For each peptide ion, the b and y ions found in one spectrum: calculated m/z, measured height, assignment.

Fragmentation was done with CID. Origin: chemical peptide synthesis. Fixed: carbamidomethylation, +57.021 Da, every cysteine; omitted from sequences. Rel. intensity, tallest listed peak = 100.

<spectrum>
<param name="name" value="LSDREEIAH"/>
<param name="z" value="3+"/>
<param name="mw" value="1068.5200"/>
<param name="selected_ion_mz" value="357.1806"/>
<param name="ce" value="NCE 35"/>
<mz>156.077 201.123 227.114 340.198 377.696 435.209 469.241 478.725</mz>
<intensity>5 7 1 2 3 62 5 100</intensity>
<label>"y1" "b2" "y2" "y3" "y6 2+" "y7 2+" "y4" "y8 2+"</label>
</spectrum>

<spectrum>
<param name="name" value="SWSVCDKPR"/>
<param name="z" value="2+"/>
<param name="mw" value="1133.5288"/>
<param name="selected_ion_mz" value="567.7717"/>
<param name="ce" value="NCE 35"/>
<mz>175.119 258.150 272.172 274.119 338.166 361.151 387.700 400.267 431.216 432.189 460.219 480.716 515.294 524.256 620.250 675.324 735.277 774.393 861.425 863.372 960.424</mz>
<intensity>4 1 19 30 7 10 6 65 70 3 4 1 17 11 2 60 20 30 100 6 3</intensity>
<label>"y1" "y4 2+" "y2" "b2" "y5 2+" "b3" "y6 2+" "y3" "y7 2+" "b7 2+" "b4" "b8 2+" "y4" "y8 2+" "b5" "y5" "b6" "y6" "y7" "b7" "b8"</label>
</spectrum>

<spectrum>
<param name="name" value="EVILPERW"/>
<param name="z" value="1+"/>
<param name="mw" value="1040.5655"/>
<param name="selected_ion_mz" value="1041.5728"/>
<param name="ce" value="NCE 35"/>
<mz>342.202 361.198 455.286 490.241 552.339 587.294 700.378 813.462 837.483 912.530</mz>
<intensity>7 22 3 2 7 22 14 10 84 100</intensity>
<label>"b3" "y2" "b4" "y3" "b5" "y4" "y5" "y6" "b7" "y7"</label>
</spectrum>

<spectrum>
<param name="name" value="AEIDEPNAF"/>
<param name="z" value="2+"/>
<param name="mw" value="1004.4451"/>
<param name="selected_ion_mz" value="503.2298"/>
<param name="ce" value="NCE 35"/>
<mz>166.086 201.087 237.123 314.171 429.198 448.219 558.241 577.262 655.293 692.289 769.336 805.373 840.373</mz>
<intensity>20 3 5 4 25 89 100 5 2 4 6 2 30</intensity>
<label>"y1" "b2" "y2" "b3" "b4" "y4" "b5" "y5" "b6" "y6" "b7" "y7" "b8"</label>
</spectrum>

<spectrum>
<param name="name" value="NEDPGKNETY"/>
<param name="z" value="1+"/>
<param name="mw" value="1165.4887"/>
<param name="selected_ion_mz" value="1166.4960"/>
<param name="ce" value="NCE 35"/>
<mz>526.214 641.289 654.309 711.331 755.332 808.384 884.374 923.411 985.422</mz>
<intensity>5 2 3 1 2 100 4 5 3</intensity>
<label>"y4" "b6" "y5" "y6" "b7" "y7" "b8" "y8" "b9"</label>
</spectrum>

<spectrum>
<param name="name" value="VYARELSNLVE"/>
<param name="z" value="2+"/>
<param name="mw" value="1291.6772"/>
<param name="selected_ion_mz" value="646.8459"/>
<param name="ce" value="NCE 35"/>
<mz>247.129 360.213 467.243 474.256 490.277 515.780 523.785 561.288 573.319 597.312 619.320 732.404 819.436 933.479 1030.553 1046.563 1145.631</mz>
<intensity>5 2 5 5 2 5 100 6 87 2 3 11 5 8 3 37 10</intensity>
<label>"y2" "y3" "b8 2+" "y4" "b4" "y9 2+" "b9 2+" "y5" "b10 2+" "y10 2+" "b5" "b6" "b7" "b8" "y9" "b9" "b10"</label>
</spectrum>

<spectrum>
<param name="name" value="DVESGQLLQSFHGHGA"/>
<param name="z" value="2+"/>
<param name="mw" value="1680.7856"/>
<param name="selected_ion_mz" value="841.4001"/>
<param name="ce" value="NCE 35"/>
<mz>284.135 341.157 344.145 431.177 477.233 478.216 488.199 597.804 616.257 625.284 626.315 669.831 699.836 712.316 729.341 734.352 768.365 783.887 796.876 953.459 970.484 1057.516 1066.543 1194.601 1204.584 1251.623 1338.655 1341.643 1398.665 1467.698</mz>
<intensity>6 17 5 5 1 22 4 9 16 26 23 43 3 99 40 57 56 31 29 100 16 8 57 10 5 19 15 24 4 4</intensity>
<label>"y3" "y4" "b3" "b4" "y9 2+" "y5" "b5" "y11 2+" "b6" "y6" "y12 2+" "y13 2+" "b13 2+" "y7" "b7" "y14 2+" "b14 2+" "y15 2+" "b15 2+" "y9" "b9" "b10" "y10" "y11" "b11" "y12" "y13" "b12" "b13" "y14"</label>
</spectrum>

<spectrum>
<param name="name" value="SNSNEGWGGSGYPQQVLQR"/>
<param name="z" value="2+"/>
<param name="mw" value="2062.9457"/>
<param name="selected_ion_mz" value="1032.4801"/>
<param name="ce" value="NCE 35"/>
<mz>303.178 416.262 515.330 532.200 589.221 643.389 771.447 775.301 831.405 832.322 868.500 888.427 889.344 931.943 976.375 1088.585 1175.617 1196.460 1232.638 1289.660 1421.572 1475.739 1532.760 1549.630 1648.699 1661.803 1761.783 1889.841</mz>
<intensity>2 11 6 3 1 7 2 3 3 3 100 7 3 10 4 13 6 18 9 33 2 4 10 1 5 1 2 2</intensity>
<label>"y2" "y3" "y4" "b5" "b6" "y5" "y6" "b7" "y15 2+" "b8" "y7" "y16 2+" "b9" "y17 2+" "b10" "y9" "y10" "b12" "y11" "y12" "b14" "y13" "y14" "b15" "b16" "y15" "b17" "b18"</label>
</spectrum>

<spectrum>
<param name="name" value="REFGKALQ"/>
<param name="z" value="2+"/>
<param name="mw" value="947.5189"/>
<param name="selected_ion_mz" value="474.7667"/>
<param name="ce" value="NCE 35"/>
<mz>147.076 260.160 286.151 309.672 331.198 345.190 396.716 401.732 433.219 459.293 490.241 516.314 618.336 663.382 689.373 792.425 802.457</mz>
<intensity>31 22 6 2 8 8 1 51 7 2 9 2 55 4 35 3 100</intensity>
<label>"y1" "y2" "b2" "b5 2+" "y3" "b6 2+" "y7 2+" "b7 2+" "b3" "y4" "b4" "y5" "b5" "y6" "b6" "y7" "b7"</label>
</spectrum>